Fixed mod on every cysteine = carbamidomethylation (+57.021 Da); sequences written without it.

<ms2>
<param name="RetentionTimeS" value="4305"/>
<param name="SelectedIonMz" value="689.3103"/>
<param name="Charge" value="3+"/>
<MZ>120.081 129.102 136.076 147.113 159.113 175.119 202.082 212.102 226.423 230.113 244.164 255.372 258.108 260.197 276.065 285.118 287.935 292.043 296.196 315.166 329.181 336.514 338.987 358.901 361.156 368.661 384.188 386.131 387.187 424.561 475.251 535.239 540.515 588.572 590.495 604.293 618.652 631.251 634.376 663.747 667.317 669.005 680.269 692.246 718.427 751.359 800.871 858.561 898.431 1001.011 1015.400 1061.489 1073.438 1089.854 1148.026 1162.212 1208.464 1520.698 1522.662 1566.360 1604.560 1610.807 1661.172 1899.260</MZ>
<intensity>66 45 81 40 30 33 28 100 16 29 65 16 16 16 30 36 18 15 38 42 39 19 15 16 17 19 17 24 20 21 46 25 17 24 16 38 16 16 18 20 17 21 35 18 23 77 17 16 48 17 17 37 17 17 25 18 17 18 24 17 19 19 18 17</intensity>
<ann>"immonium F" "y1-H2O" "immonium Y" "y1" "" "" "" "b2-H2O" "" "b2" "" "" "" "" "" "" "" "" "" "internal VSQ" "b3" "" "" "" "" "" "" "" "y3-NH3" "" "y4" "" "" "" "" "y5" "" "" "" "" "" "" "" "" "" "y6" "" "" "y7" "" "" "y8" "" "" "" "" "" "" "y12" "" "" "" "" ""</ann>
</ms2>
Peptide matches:
  [+43.0058]-SVVSQSVCDYFFEAQEK, 99%
Modifications: carbamylation on the N-terminus
Elemental formula: C90H132N22O32S
Error: -0.4 ppm
Bond coverage: 9 of 16
Protein: AP-3 complex subunit mu-1 (AP3M1, Q9Y2T2)
Location: 22-38
Organism: Homo sapiens
Observed mass: 2064.909 Da
Order taken from the database: S1-V2, S4-Q5, S6-D9, A14-E16

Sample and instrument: Sampled organism(s): Homo sapiens. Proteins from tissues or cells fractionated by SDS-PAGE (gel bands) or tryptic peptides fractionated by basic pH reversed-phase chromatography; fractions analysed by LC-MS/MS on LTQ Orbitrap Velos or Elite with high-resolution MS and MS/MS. Sample conditions: clinical group: histologically normal; time: adult; material: CD4+ T cells; extract: basic reversed-phase peptide fractionation; method: basic reversed-phase fractionation, LTQ Orbitrap Elite; fraction: 08. Enzyme: trypsin. The fragmentation method was HCD.